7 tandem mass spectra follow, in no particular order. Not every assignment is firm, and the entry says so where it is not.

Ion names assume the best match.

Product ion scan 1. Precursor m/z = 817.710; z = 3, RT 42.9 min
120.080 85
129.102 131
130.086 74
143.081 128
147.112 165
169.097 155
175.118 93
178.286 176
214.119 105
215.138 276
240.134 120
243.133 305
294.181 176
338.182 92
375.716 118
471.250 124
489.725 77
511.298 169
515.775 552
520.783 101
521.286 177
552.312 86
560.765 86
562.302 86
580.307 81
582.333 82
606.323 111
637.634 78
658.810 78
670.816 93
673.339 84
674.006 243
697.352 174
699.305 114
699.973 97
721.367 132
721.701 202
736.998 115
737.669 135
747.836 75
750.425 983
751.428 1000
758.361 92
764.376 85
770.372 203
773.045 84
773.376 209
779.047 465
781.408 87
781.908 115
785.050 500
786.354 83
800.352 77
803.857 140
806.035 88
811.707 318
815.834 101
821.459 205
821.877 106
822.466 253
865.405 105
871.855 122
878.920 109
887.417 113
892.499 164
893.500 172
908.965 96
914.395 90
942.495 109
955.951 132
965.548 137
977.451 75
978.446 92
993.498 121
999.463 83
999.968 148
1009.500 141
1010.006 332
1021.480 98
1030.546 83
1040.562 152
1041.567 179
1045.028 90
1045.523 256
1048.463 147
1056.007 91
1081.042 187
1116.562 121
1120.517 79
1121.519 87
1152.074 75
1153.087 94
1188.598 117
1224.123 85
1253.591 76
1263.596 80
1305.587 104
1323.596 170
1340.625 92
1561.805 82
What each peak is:
147.112: y1 +K
294.181: y2 +F
606.323: y5 +PSQ
1030.546: y9
515.775: y9 2+
815.834: y14 2+
699.305: y18 3+
736.998: y19 3+ +L
243.133: b2 +EI
580.307: b5 +LSH
993.498: b9
129.102: y1-H2O
130.086: y1-NH3
887.417: y16-H3PO4 2+
955.951: y17-H3PO4 2+
999.463: y18-H3PO4 2+
1056.007: y19-H3PO4 2+
562.302: b5-H2O
1323.596: b12-H3PO4
914.395: b16-H2O 2+
215.138: a2
552.312: a5
785.050: parent-H3PO4 3+
811.707: parent-H2O 3+
338.182: int(LSH)
120.080: immonium F
999.968: y18-H3PO4 2+ isotope
Ranked matches:
- EILSHLQGDC[Carbamidomethyl]TS[Phospho]PGRNPSQFK [highly likely]
- EILSHLQGDC[Carbamidomethyl]T[Phospho]SPGRNPSQFK [less likely]
Chemical formula: C100H160N31O37PS
Neutral mass: 2450.108 Da

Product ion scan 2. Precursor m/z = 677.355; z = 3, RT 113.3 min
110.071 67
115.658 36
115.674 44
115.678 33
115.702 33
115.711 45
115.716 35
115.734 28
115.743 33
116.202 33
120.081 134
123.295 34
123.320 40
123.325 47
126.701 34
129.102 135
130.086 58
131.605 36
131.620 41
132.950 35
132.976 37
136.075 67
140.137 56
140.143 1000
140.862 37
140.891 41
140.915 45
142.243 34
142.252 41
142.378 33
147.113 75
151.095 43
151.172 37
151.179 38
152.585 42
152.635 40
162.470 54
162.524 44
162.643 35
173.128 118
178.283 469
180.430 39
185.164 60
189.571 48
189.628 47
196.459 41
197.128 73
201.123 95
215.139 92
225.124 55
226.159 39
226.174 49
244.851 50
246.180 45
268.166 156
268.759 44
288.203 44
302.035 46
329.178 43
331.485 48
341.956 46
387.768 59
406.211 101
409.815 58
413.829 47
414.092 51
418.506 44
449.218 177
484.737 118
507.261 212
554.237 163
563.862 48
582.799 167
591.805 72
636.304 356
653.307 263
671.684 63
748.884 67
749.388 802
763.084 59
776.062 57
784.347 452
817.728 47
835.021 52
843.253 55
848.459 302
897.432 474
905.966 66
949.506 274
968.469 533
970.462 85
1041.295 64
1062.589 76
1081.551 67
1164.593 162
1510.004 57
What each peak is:
147.113: y1 +K
246.180: y2 +V
406.211: y3 +C[Carbamidomethyl]
507.261: y4 +T
636.304: y5 +E
749.388: y6 +L
848.459: y7 +V
949.506: y8 +T
1062.589: y9 +L
554.237: b4
653.307: b5 +V
784.347: b6 +M
897.432: b7 +L
449.218: b7 2+
968.469: b8 +A
484.737: b8 2+
1081.551: b9 +L
591.805: b10 2+ +T
129.102: y1-H2O
130.086: y1-NH3
1164.593: b10-H2O
582.799: b10-H2O 2+
671.684: parent-NH3 3+
173.128: int(TV-CO)
197.128: int(LT-H2O)
201.123: int(TV)
215.139: int(LT)
110.071: immonium H
120.081: immonium F
Ranked matches:
- [Delta:H(2)C(2)]-NFHEVMLALTVLETC[Carbamidomethyl]VK [more likely than not]
Neutral mass: 2029.043 Da

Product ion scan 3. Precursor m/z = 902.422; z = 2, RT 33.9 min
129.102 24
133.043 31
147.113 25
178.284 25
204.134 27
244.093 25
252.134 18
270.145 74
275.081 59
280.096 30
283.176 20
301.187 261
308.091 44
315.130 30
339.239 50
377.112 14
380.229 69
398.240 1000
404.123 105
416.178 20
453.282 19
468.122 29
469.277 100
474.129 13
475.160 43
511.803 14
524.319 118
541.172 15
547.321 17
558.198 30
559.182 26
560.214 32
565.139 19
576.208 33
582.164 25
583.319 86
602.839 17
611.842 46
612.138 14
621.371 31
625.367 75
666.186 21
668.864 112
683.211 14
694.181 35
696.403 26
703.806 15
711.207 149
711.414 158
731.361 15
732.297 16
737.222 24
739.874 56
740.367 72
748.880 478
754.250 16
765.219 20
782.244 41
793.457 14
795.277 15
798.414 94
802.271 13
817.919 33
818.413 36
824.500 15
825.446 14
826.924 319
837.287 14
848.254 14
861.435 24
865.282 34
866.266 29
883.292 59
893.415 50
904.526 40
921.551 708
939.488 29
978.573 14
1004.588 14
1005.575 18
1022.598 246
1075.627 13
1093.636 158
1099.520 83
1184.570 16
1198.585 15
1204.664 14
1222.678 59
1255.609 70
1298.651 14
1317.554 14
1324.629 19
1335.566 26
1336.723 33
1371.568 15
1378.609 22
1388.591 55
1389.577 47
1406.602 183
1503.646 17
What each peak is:
147.113: y1 +K
204.134: y2 +G
301.187: y3 +P
398.240: y4 +P
469.277: y5 +A
583.319: y6 +N
711.414: y7 +K
824.500: y8 +I
921.551: y9 +P
1022.598: y10 +T
511.803: y10 2+
1093.636: y11 +A
547.321: y11 2+
1222.678: y12 +E
611.842: y12 2+
1336.723: y13 +N
668.864: y13 2+
748.880: y14 2+ +C[Carbamidomethyl]
798.414: y15 2+ +V
826.924: y16 2+ +G
308.091: b3 +C[Trioxidation]GV
468.122: b4 +C[Carbamidomethyl]
582.164: b5 +N
711.207: b6 +E
782.244: b7 +A
883.292: b8 +T
1335.566: b12
1406.602: b13 +A
703.806: b13 2+
1503.646: b14 +P
129.102: y1-H2O
283.176: y3-H2O
380.229: y4-H2O
904.526: y9-NH3
1004.588: y10-H2O
1005.575: y10-NH3
1075.627: y11-H2O
1204.664: y12-H2O
602.839: y12-H2O 2+
739.874: y14-H2O 2+
740.367: y14-NH3 2+
817.919: y16-H2O 2+
818.413: y16-NH3 2+
565.139: b5-NH3
694.181: b6-NH3
765.219: b7-NH3
865.282: b8-H2O
866.266: b8-NH3
1317.554: b12-H2O
1388.591: b13-H2O
1389.577: b13-NH3
280.096: a3
683.211: a6
754.250: a7
1378.609: a13
893.415: parent-H2O 2+
244.093: int(NE)
252.134: int(PPG)
270.145: int(ATP)
275.081: int(C[Carbamidomethyl]N)
315.130: int(NEA)
339.239: int(PIK)
404.123: int(C[Carbamidomethyl]NE)
416.178: int(NEAT)
453.282: int(PIKN)
475.160: int(C[Carbamidomethyl]NEA)
524.319: int(PIKNA)
621.371: int(PIKNAP)
133.043: immonium C(cam)
Ranked matches:
- C[Trioxidation]GVC[Carbamidomethyl]NEATPIKNAPPGK [highly likely]
Chemical formula: C73H122N22O27S2
Neutral mass: 1802.829 Da

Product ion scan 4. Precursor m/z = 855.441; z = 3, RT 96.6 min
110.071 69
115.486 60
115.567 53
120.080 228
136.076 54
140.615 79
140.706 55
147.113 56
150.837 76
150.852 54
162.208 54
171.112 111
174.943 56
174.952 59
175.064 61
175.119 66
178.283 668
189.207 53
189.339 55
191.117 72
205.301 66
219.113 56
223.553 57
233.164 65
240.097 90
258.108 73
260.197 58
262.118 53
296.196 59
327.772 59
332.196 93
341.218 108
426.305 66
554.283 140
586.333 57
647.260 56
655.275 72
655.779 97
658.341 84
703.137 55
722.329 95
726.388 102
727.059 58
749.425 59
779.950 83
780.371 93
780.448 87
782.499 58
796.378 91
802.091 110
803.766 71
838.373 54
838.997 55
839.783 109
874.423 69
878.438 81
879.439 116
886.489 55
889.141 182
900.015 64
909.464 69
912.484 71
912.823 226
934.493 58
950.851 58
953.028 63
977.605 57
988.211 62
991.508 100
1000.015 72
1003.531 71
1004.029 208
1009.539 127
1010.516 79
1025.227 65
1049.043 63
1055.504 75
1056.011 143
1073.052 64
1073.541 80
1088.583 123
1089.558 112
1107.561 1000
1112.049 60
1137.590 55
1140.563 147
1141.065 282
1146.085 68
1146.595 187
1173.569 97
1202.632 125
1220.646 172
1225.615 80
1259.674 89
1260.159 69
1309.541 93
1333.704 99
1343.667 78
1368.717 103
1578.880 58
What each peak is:
175.119: y1 +R
796.378: y6
909.464: y7 +L
1010.516: y8 +T
1107.561: y9 +P
554.283: y9 2+
1220.646: y10 +I
1055.504: y17 2+
1112.049: y18 2+ +L
1140.563: y19 2+ +G
1225.615: y21 2+ +GL
171.112: b2 +LG
341.218: b4 +LG
1343.667: b12
1089.558: y9-H2O
1202.632: y10-H2O
1056.011: b19-H2O 2+
110.071: immonium H
120.080: immonium F
1141.065: y19 2+ isotope
Ranked matches:
- LGLGLENFTNHFIPTLC[Carbamidomethyl]SNFLR via the M+1 peak [almost certain]
Chemical formula: C117H179N31O32S
Neutral mass: 2563.301 Da (M+1 peak)

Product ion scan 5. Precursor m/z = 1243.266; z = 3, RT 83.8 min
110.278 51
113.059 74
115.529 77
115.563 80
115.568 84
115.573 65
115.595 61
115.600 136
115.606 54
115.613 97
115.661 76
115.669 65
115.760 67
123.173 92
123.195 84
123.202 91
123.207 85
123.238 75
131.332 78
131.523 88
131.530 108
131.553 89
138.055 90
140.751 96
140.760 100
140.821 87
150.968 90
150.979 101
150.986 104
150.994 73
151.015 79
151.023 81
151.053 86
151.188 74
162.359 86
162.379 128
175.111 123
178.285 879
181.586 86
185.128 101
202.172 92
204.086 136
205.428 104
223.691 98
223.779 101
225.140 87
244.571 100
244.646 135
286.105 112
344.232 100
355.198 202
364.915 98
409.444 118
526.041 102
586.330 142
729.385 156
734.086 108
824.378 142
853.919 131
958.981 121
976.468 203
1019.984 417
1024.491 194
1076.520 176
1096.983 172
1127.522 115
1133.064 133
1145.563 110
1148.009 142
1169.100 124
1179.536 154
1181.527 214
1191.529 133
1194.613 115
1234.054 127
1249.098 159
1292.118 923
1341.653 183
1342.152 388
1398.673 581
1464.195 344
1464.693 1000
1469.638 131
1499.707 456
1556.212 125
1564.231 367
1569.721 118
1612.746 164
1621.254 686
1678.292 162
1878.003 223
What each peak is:
853.919: y15 2+
976.468: y18 2+ +SGT
1019.984: y19 2+ +S
1076.520: y20 2+ +L
1133.064: y21 2+ +L
1292.118: y24 2+ +SC[Carbamidomethyl]A
1341.653: y25 2+ +V
1398.673: y26 2+ +N
1464.195: y27 2+ +M
1499.707: y28 2+ +A
1564.231: y29 2+ +E
1621.254: y30 2+ +N
185.128: b2 +AL
729.385: b7
1612.746: y30-NH3 2+
355.198: b4-H2O
1342.152: y25 2+ isotope
1464.693: y27 2+ isotope
Ranked matches:
- ALTSLNEAMNVSC[Carbamidomethyl]ALLSSGTGPRPISC[Carbamidomethyl]TTSTTWSR via the M+1 peak [highly likely]
Chemical formula: C154H256N46O55S3
Neutral mass: 3726.776 Da (M+1 peak)

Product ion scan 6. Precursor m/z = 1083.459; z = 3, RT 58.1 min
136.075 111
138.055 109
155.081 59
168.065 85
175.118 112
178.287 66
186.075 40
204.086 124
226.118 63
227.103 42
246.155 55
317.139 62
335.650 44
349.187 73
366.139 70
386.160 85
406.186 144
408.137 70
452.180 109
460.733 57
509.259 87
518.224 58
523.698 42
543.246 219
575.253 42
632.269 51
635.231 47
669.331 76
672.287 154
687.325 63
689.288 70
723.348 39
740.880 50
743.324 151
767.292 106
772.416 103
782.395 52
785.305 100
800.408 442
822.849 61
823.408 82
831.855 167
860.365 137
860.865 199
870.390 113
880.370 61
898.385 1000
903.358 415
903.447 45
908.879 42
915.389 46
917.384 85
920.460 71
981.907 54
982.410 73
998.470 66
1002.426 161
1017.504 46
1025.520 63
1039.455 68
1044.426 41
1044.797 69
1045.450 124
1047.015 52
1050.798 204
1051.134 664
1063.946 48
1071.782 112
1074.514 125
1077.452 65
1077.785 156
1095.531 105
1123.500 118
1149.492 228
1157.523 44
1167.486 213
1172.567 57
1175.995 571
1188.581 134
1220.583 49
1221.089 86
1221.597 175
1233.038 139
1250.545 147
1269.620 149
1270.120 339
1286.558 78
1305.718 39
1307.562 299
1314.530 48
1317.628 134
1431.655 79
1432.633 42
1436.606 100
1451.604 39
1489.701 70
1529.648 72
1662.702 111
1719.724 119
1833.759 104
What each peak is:
175.118: y1 +R
246.155: y2 +A
406.186: y3 +C[Carbamidomethyl]
543.246: y4 +H
672.287: y5 +E
743.324: y6 +A
903.358: y7 +C[Carbamidomethyl]
452.180: y7 2+
1002.426: y8 +V
1149.492: y9 +F
575.253: y9 2+
1250.545: y10 +T
1307.562: y11 +G
1436.606: y12 +E
1662.702: y14 +PE
831.855: y14 2+
1719.724: y15 +G
860.365: y15 2+
1833.759: y16 +N
917.384: y16 2+
981.907: y17 2+ +E
1175.995: y21 2+
317.139: b2 +RC[Carbamidomethyl]
785.305: b6
898.385: b7 +L
1123.500: b10 +PGA
1286.558: b11 +Y
1529.648: b13 +EN
822.849: y14-H2O 2+
908.879: y16-NH3 2+
1167.486: y21-NH3 2+
386.160: b3-H3PO4
687.325: b6-H3PO4
767.292: b6-H2O
800.408: b7-H3PO4
880.370: b7-H2O
518.224: b9-NH3 2+
1025.520: b10-H3PO4
1188.581: b11-H3PO4
1317.628: b12-H3PO4
870.390: a7
1050.798: parent-H3PO4 3+
1077.452: parent-H2O 3+
1077.785: parent-NH3 3+
155.081: int(PG)
226.118: int(PGA)
227.103: int(PE)
632.269: int(PGAYEN)
136.075: immonium Y
860.865: y15 2+ isotope
982.410: y17 2+ isotope
1051.134: parent-H3PO4 3+ isotope
Ranked matches:
- RC[Carbamidomethyl]S[Phospho]STLLPGAYENGPEEGTFVC[Carbamidomethyl]AEHC[Carbamidomethyl]AR [about even]
- RC[Carbamidomethyl]SS[Phospho]TLLPGAYENGPEEGTFVC[Carbamidomethyl]AEHC[Carbamidomethyl]AR [less likely]
Neutral mass: 3247.355 Da

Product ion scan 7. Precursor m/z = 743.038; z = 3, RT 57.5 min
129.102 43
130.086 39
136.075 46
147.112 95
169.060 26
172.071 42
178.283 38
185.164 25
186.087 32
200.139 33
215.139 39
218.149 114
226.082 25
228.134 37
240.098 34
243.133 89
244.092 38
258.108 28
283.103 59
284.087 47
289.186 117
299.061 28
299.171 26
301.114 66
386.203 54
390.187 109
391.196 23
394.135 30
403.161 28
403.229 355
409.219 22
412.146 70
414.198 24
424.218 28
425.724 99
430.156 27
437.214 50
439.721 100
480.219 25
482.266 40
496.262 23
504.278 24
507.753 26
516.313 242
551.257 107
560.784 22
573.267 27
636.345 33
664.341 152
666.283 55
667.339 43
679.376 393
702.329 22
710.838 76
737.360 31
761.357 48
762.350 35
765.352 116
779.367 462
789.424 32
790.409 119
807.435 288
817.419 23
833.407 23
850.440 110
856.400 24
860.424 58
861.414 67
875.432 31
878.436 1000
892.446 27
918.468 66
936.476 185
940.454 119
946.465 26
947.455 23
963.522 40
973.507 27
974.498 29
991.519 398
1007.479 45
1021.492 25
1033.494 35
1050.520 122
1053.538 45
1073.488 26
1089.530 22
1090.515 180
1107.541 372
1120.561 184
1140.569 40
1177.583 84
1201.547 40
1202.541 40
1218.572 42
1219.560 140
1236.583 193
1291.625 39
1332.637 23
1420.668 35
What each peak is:
147.112: y1 +K
779.367: y6
390.187: y6 2+
878.436: y7 +V
439.721: y7 2+
991.519: y8 +I
496.262: y8 2+
243.133: b2 +EL
129.102: y1-H2O
130.086: y1-NH3
761.357: y6-H2O
762.350: y6-NH3
860.424: y7-H2O
861.414: y7-NH3
973.507: y8-H2O
974.498: y8-NH3
215.139: a2
737.360: parent-NH3 3+
Ranked matches:
- ELLS[Phospho]TITDPSVIVM[Oxidation]ADWLK [about even]
- ELLST[Phospho]ITDPSVIVM[Oxidation]ADWLK [less likely]
- ELLSTIT[Phospho]DPSVIVM[Oxidation]ADWLK [less likely]
Neutral mass: 2226.092 Da

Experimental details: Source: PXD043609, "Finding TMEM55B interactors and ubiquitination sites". organism=Homo sapiens. Conditions of this sample: strain: U2OS; material: cells; genotype: overexpression of TMEM55B-GFP; extract: GFP immunoprecipitation, gel bands. Proteins were digested with trypsin. Recorded with HCD fragmentation (instrument: Orbitrap Fusion Lumos).